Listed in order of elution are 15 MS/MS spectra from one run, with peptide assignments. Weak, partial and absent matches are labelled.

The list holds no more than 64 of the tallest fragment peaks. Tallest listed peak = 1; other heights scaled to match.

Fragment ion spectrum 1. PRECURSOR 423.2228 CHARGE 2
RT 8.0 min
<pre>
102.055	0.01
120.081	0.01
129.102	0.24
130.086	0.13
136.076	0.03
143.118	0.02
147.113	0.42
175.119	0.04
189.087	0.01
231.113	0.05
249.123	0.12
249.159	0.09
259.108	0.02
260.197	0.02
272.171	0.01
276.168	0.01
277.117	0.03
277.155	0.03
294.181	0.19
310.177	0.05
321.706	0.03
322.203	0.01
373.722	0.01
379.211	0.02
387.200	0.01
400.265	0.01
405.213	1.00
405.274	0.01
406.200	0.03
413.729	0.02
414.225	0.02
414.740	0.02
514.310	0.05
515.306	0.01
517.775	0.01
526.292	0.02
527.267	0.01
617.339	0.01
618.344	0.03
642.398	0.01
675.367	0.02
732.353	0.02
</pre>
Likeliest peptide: LSESPNAK (long shot)
Explained peaks:
<pre>
102.055	0.01 "E immonium"
120.081	0.01 "?"
129.102	0.24 "y1-H2O"
130.086	0.13 "y1-NH3"
136.076	0.03 "?"
143.118	0.02 "?"
147.113	0.42 "y1"
175.119	0.04 "?"
189.087	0.01 "?"
231.113	0.05 "?"
249.123	0.12 "?"
249.159	0.09 "?"
259.108	0.02 "?"
260.197	0.02 "?"
272.171	0.01 "?"
276.168	0.01 "?"
277.117	0.03 "?"
277.155	0.03 "?"
294.181	0.19 "?"
310.177	0.05 "?"
321.706	0.03 "?"
322.203	0.01 "?"
373.722	0.01 "?"
379.211	0.02 "?"
387.200	0.01 "?"
400.265	0.01 "?"
405.213	1.00 "?"
405.274	0.01 "?"
406.200	0.03 "?"
413.729	0.02 "?"
414.225	0.02 "?"
414.740	0.02 "?"
514.310	0.05 "?"
515.306	0.01 "?"
517.775	0.01 "?"
526.292	0.02 "?"
527.267	0.01 "?"
617.339	0.01 "?"
618.344	0.03 "?"
642.398	0.01 "?"
675.367	0.02 "?"
732.353	0.02 "y7"
</pre>

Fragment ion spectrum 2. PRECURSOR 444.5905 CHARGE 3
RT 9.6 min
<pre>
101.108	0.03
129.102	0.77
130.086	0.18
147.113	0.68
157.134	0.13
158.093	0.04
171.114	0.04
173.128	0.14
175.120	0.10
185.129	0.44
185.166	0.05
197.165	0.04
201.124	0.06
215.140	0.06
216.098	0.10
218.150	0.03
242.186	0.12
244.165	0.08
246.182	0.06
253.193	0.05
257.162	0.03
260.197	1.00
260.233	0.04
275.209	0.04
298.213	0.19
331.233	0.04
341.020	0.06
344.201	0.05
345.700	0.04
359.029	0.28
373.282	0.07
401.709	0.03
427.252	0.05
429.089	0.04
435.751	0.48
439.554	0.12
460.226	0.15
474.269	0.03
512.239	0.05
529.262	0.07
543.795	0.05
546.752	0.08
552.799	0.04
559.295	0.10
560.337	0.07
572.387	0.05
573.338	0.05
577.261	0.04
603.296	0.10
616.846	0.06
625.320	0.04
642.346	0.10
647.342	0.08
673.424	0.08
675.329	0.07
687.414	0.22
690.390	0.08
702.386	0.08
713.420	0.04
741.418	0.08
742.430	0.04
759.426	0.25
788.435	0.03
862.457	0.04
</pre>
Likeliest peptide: unidentified

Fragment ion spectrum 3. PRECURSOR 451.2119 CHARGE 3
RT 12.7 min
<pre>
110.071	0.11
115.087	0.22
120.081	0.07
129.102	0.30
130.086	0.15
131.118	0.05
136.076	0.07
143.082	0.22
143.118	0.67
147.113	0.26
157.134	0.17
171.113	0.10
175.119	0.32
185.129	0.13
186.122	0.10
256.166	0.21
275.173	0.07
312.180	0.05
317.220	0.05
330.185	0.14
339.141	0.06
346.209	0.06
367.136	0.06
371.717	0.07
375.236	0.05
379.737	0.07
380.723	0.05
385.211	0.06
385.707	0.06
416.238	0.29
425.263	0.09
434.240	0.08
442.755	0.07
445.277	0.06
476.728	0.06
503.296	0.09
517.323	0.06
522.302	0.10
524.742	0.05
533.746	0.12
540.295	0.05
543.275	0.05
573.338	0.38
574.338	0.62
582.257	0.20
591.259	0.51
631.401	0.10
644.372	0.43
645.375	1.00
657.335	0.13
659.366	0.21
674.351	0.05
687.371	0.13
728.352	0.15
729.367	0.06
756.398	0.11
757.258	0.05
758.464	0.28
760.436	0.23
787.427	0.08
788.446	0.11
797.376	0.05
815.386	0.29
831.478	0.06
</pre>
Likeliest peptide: no reliable match
Several fragments fit a peptide of similar m/z: AAIAGAVAGAK, 2+, precursor 450.27. Ions: b2 at 143.082; y1 at 147.113; b3 at 256.166; y3 at 275.173; y4 at 346.209; y5 at 445.277; y7 at 573.338; y8 at 644.372

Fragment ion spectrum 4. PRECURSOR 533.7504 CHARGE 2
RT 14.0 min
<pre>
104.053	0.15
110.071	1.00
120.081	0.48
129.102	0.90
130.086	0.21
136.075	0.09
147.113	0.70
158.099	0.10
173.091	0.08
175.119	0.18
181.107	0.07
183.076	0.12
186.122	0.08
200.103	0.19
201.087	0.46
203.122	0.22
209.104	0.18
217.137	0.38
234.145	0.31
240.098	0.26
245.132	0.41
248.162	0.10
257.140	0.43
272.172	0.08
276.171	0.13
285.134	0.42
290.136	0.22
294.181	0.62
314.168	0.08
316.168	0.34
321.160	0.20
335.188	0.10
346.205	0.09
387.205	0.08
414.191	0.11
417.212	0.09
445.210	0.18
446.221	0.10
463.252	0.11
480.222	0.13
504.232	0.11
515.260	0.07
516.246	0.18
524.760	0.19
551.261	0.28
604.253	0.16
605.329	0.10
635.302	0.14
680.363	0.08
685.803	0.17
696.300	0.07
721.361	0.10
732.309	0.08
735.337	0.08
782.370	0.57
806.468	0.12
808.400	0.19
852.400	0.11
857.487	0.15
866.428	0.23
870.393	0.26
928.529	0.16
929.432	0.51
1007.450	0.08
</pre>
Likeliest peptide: EESGLAMSSR (likely)
Explained peaks:
<pre>
104.053	0.15 "M immonium"
110.071	1.00 "?"
120.081	0.48 "?"
129.102	0.90 "?"
130.086	0.21 "?"
136.075	0.09 "?"
147.113	0.70 "?"
158.099	0.10 "?"
173.091	0.08 "?"
175.119	0.18 "y1"
181.107	0.07 "?"
183.076	0.12 "?"
186.122	0.08 "?"
200.103	0.19 "?"
201.087	0.46 "?"
203.122	0.22 "?"
209.104	0.18 "?"
217.137	0.38 "?"
234.145	0.31 "?"
240.098	0.26 "?"
245.132	0.41 "?"
248.162	0.10 "?"
257.140	0.43 "?"
272.172	0.08 "?"
276.171	0.13 "?"
285.134	0.42 "?"
290.136	0.22 "?"
294.181	0.62 "?"
314.168	0.08 "?"
316.168	0.34 "?"
321.160	0.20 "?"
335.188	0.10 "?"
346.205	0.09 "?"
387.205	0.08 "?"
414.191	0.11 "?"
417.212	0.09 "?"
445.210	0.18 "?"
446.221	0.10 "?"
463.252	0.11 "?"
480.222	0.13 "y4"
504.232	0.11 "?"
515.260	0.07 "?"
516.246	0.18 "?"
524.760	0.19 "?"
551.261	0.28 "y5"
604.253	0.16 "?"
605.329	0.10 "?"
635.302	0.14 "?"
680.363	0.08 "?"
685.803	0.17 "?"
696.300	0.07 "?"
721.361	0.10 "y7"
732.309	0.08 "?"
735.337	0.08 "?"
782.370	0.57 "?"
806.468	0.12 "?"
808.400	0.19 "y8"
852.400	0.11 "?"
857.487	0.15 "?"
866.428	0.23 "?"
870.393	0.26 "?"
928.529	0.16 "?"
929.432	0.51 "?"
1007.450	0.08 "?"
</pre>

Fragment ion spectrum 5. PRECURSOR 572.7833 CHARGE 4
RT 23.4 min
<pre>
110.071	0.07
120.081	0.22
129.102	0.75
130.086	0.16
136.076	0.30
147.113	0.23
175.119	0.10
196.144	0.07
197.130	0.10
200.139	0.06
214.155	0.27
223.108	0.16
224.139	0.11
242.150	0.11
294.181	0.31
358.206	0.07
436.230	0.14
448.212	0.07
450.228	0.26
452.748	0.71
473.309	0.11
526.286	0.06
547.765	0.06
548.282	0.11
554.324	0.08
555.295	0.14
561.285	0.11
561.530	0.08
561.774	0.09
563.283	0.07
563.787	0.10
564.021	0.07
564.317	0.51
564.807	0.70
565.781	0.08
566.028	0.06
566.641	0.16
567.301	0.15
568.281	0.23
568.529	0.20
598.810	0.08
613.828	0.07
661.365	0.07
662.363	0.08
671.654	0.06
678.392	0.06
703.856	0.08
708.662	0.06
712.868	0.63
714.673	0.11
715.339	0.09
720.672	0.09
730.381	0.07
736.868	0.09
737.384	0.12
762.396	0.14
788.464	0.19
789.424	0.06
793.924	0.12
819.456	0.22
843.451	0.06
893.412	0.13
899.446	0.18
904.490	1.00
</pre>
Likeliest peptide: no peptide assigned

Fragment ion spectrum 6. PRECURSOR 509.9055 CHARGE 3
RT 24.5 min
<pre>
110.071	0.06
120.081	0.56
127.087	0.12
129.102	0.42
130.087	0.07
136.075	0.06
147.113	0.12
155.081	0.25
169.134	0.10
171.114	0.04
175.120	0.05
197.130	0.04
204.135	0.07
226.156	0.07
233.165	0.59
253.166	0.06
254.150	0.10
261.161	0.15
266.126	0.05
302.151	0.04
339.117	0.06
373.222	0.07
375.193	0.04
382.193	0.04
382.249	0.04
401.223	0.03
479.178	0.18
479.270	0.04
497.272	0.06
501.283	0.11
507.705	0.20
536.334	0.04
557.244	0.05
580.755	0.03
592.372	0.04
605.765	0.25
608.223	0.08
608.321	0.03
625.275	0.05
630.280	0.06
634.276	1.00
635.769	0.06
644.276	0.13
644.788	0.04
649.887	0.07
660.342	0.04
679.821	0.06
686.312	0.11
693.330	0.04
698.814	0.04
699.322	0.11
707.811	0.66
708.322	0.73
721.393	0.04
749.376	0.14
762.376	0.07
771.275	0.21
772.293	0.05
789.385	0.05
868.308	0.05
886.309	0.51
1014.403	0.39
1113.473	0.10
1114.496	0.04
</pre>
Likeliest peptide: not identified

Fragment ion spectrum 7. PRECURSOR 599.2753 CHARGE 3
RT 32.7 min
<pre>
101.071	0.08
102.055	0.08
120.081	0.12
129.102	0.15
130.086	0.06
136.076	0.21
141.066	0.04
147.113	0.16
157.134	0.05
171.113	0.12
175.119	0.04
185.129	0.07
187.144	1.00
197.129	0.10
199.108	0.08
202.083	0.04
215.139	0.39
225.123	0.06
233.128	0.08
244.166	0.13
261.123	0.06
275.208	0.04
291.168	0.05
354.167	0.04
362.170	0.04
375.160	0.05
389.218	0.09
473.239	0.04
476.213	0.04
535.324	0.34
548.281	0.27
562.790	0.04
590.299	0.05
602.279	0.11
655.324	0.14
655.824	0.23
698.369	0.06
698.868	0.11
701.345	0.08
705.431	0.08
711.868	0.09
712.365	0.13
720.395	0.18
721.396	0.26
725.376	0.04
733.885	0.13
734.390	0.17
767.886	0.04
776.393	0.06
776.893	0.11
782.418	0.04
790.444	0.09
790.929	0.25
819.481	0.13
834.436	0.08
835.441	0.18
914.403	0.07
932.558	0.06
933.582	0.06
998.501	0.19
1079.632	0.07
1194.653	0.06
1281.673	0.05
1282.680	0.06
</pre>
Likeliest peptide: EFWHFGQYVENDPK (very likely)
Formula: C85H110N20O24; Precursor error: +2.2 ppm; From protein: 2OG-Fe(II) oxygenase (Celly_2923, F0RC76); Residues: 99-112
Explained peaks:
<pre>
101.071	0.08 "Q immonium"
102.055	0.08 "a1"
120.081	0.12 "F immonium"
129.102	0.15 "y1-H2O"
130.086	0.06 "y1-NH3"
136.076	0.21 "Y immonium"
141.066	0.04 "?"
147.113	0.16 "y1"
157.134	0.05 "?"
171.113	0.12 "?"
175.119	0.04 "?"
185.129	0.07 "?"
187.144	1.00 "?"
197.129	0.10 "?"
199.108	0.08 "?"
202.083	0.04 "?"
215.139	0.39 "?"
225.123	0.06 "?"
233.128	0.08 "?"
244.166	0.13 "y2"
261.123	0.06 "?"
275.208	0.04 "?"
291.168	0.05 "?"
354.167	0.04 "?"
362.170	0.04 "?"
375.160	0.05 "?"
389.218	0.09 "?"
473.239	0.04 "y4"
476.213	0.04 "?"
535.324	0.34 "?"
548.281	0.27 "?"
562.790	0.04 "?"
590.299	0.05 "?"
602.279	0.11 "y5"
655.324	0.14 "?"
655.824	0.23 "?"
698.369	0.06 "?"
698.868	0.11 "?"
701.345	0.08 "y6"
705.431	0.08 "?"
711.868	0.09 "?"
712.365	0.13 "?"
720.395	0.18 "?"
721.396	0.26 "?"
725.376	0.04 "?"
733.885	0.13 "?"
734.390	0.17 "?"
767.886	0.04 "?"
776.393	0.06 "?"
776.893	0.11 "?"
782.418	0.04 "?"
790.444	0.09 "?"
790.929	0.25 "?"
819.481	0.13 "?"
834.436	0.08 "?"
835.441	0.18 "?"
914.403	0.07 "b7-H2O"
932.558	0.06 "?"
933.582	0.06 "?"
998.501	0.19 "?"
1079.632	0.07 "?"
1194.653	0.06 "?"
1281.673	0.05 "?"
1282.680	0.06 "?"
</pre>
Further peaks fit a co-eluting peptide: TIIANSDFLNGLPYKK, 3+, precursor 598.67. Ions: b2 at 215.139; y2 at 275.208; y4 at 535.324; y6 at 705.431; y8 at 932.558; y9 at 1079.632; y10 at 1194.653

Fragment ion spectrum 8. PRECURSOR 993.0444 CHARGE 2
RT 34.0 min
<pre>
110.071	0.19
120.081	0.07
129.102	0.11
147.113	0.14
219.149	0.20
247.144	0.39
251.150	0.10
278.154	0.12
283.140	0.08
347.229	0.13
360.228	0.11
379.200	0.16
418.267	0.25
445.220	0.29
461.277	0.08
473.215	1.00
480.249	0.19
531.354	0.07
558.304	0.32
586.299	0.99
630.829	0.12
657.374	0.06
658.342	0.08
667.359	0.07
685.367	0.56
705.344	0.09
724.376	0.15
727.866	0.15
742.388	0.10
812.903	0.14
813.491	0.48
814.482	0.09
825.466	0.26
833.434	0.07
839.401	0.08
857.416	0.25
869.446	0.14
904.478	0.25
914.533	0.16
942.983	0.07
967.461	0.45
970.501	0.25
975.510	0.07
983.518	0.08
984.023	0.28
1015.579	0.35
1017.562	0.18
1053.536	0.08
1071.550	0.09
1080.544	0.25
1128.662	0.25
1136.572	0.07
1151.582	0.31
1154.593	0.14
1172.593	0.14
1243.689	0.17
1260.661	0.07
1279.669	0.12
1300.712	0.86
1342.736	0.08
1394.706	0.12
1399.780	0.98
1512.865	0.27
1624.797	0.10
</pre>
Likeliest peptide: unidentified

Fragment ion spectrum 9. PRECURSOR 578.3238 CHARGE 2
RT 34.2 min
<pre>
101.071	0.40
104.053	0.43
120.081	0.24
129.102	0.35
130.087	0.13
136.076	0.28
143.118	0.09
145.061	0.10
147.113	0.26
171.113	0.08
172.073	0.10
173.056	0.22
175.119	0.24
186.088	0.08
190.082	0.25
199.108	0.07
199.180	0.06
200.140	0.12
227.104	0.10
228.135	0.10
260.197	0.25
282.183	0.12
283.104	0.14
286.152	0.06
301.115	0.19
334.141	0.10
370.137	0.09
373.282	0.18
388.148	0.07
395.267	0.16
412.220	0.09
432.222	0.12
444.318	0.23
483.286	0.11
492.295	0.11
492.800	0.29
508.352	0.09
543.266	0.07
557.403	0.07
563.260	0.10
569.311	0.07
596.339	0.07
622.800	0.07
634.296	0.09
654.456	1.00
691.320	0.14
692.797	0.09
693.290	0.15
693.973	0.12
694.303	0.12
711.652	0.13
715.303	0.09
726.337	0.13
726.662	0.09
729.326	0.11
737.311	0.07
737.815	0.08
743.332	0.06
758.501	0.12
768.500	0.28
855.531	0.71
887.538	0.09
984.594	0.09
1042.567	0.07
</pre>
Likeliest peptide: unknown

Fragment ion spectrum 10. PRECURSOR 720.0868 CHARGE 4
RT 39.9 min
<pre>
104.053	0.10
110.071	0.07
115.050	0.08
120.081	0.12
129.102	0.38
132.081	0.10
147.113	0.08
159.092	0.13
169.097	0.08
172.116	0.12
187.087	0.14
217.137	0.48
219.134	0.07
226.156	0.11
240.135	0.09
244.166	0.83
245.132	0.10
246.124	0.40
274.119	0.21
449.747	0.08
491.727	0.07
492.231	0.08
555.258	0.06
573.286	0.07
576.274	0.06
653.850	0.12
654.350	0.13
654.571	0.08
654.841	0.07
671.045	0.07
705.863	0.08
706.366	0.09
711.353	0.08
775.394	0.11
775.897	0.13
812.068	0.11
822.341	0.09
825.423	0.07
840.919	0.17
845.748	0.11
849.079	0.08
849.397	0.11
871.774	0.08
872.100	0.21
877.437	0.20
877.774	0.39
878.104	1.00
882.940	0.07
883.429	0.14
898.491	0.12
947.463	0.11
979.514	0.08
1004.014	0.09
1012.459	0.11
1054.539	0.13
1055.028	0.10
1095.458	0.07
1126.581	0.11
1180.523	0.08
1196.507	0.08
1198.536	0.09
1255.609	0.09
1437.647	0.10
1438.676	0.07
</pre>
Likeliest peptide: none found

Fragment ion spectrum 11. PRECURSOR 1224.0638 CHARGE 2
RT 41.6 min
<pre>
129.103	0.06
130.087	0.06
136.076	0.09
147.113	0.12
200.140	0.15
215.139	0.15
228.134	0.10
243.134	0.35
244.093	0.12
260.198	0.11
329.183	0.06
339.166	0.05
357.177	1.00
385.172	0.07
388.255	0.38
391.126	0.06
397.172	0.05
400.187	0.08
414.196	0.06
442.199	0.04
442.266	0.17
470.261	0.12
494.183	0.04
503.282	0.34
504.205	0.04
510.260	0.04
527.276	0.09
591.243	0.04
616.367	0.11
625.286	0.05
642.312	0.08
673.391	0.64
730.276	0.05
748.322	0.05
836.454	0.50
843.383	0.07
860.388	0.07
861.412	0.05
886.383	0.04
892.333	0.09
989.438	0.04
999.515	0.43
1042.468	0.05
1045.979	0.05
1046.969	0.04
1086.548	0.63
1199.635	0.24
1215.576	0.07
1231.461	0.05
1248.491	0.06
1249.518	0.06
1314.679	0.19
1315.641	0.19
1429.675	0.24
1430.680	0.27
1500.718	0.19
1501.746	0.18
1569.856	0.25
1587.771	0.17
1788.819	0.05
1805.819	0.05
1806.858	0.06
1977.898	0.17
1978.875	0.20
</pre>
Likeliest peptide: unassigned

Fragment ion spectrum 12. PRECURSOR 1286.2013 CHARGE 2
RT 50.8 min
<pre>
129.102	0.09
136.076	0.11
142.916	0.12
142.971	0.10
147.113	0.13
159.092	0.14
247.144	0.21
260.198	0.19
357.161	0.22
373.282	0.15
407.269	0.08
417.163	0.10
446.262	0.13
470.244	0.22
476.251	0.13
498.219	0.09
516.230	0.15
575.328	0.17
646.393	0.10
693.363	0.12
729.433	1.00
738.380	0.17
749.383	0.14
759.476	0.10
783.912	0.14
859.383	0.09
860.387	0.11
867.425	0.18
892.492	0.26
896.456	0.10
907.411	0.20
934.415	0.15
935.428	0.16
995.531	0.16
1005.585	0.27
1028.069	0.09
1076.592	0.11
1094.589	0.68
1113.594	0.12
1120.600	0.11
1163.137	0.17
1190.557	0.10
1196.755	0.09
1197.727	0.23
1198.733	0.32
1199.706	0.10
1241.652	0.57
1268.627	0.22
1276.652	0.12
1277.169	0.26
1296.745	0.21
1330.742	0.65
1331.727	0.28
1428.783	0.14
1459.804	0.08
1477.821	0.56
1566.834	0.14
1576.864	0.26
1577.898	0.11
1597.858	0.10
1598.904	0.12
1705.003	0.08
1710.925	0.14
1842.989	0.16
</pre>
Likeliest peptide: no peptide assigned

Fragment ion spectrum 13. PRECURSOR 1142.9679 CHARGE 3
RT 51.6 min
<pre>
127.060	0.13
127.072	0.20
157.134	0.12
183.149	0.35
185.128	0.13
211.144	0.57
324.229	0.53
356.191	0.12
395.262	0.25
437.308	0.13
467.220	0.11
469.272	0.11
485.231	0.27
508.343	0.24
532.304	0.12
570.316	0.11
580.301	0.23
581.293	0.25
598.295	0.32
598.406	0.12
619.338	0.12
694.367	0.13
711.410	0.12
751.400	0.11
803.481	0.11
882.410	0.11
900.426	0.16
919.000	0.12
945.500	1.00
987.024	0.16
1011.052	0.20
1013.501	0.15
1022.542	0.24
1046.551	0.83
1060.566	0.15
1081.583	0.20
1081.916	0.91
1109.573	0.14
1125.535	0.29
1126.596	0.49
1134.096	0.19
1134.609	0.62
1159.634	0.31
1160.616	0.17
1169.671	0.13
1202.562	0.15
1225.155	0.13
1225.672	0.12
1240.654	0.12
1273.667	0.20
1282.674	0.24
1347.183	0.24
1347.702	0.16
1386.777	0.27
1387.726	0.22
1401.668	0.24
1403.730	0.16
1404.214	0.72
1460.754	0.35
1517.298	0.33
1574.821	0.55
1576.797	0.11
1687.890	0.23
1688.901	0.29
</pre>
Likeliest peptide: AIPILLNEDTDLVALAQTGTGKTAAFGFPLIQK (toss-up)
Explained peaks:
<pre>
127.060	0.13 "?"
127.072	0.20 "?"
157.134	0.12 "a2"
183.149	0.35 "?"
185.128	0.13 "b2"
211.144	0.57 "?"
324.229	0.53 "?"
356.191	0.12 "?"
395.262	0.25 "b4"
437.308	0.13 "?"
467.220	0.11 "?"
469.272	0.11 "?"
485.231	0.27 "?"
508.343	0.24 "b5"
532.304	0.12 "?"
570.316	0.11 "?"
580.301	0.23 "?"
581.293	0.25 "?"
598.295	0.32 "?"
598.406	0.12 "?"
619.338	0.12 "?"
694.367	0.13 "?"
711.410	0.12 "?"
751.400	0.11 "?"
803.481	0.11 "?"
882.410	0.11 "?"
900.426	0.16 "?"
919.000	0.12 "?"
945.500	1.00 "?"
987.024	0.16 "?"
1011.052	0.20 "?"
1013.501	0.15 "?"
1022.542	0.24 "?"
1046.551	0.83 "?"
1060.566	0.15 "?"
1081.583	0.20 "?"
1081.916	0.91 "?"
1109.573	0.14 "?"
1125.535	0.29 "?"
1126.596	0.49 "?"
1134.096	0.19 "?"
1134.609	0.62 "?"
1159.634	0.31 "b23-H2O^2"
1160.616	0.17 "?"
1169.671	0.13 "?"
1202.562	0.15 "?"
1225.155	0.13 "?"
1225.672	0.12 "?"
1240.654	0.12 "?"
1273.667	0.20 "y25-NH3^2"
1282.674	0.24 "?"
1347.183	0.24 "?"
1347.702	0.16 "?"
1386.777	0.27 "?"
1387.726	0.22 "?"
1401.668	0.24 "?"
1403.730	0.16 "y27^2"
1404.214	0.72 "?"
1460.754	0.35 "?"
1517.298	0.33 "?"
1574.821	0.55 "?"
1576.797	0.11 "?"
1687.890	0.23 "?"
1688.901	0.29 "?"
</pre>

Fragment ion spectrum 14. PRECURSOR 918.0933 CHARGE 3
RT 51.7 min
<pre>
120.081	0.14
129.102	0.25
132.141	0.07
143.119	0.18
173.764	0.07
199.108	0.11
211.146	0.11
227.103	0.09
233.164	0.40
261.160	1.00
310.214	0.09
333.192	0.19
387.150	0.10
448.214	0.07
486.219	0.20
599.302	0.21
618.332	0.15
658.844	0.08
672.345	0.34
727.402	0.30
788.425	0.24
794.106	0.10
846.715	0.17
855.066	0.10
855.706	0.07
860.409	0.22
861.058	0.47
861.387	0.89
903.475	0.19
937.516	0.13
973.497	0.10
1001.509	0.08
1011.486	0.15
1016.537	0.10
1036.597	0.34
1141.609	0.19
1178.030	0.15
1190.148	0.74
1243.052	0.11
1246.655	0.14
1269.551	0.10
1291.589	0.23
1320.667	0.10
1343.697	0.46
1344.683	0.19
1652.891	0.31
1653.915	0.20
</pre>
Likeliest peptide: unknown

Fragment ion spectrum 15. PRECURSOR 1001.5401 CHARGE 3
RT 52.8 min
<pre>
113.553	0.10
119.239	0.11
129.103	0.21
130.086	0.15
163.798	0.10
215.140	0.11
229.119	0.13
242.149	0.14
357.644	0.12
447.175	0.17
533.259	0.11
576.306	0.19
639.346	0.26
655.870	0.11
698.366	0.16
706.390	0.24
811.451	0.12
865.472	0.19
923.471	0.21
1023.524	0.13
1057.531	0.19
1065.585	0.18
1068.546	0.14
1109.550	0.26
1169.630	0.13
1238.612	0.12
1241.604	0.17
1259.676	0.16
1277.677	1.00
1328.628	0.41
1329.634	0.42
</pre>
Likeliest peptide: QLEVLDLQETQLTTLPDSIYNLTNLK (very likely)
Formula: C133H220N32O46; Precursor error: +4.2 ppm; From protein: Leucine-rich repeat-containing protein (Celly_2104, F0REF0); Residues: 369-394
Explained peaks:
<pre>
113.553	0.10 "?"
119.239	0.11 "?"
129.103	0.21 "y1-H2O"
130.086	0.15 "y1-NH3"
163.798	0.10 "?"
215.140	0.11 "?"
229.119	0.13 "int(EV)"
242.149	0.14 "b2"
357.644	0.12 "?"
447.175	0.17 "?"
533.259	0.11 "?"
576.306	0.19 "?"
639.346	0.26 "y11^2"
655.870	0.11 "?"
698.366	0.16 "b6"
706.390	0.24 "?"
811.451	0.12 "b7"
865.472	0.19 "y7"
923.471	0.21 "?"
1023.524	0.13 "y18-H2O^2"
1057.531	0.19 "?"
1065.585	0.18 "y9"
1068.546	0.14 "b9"
1109.550	0.26 "?"
1169.630	0.13 "?"
1238.612	0.12 "?"
1241.604	0.17 "?"
1259.676	0.16 "?"
1277.677	1.00 "y11"
1328.628	0.41 "?"
1329.634	0.42 "?"
</pre>

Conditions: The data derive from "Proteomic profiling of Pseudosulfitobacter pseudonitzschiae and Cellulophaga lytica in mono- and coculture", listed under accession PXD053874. The study covers Cellulophaga lytica and Pseudosulfitobacter pseudonitzschiae. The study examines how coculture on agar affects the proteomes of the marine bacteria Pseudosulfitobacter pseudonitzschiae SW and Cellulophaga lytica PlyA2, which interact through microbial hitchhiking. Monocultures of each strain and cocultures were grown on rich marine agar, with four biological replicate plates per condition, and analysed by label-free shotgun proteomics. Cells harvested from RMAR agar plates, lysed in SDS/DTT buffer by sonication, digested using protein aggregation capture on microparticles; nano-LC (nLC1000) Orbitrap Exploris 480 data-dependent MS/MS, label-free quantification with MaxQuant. Recorded for this sample: material: cells from agar colonies; medium: RMAR agar (1.2% agar). The sample was digested using trypsin. Instrument: Orbitrap Exploris 480; fragmentation: HCD.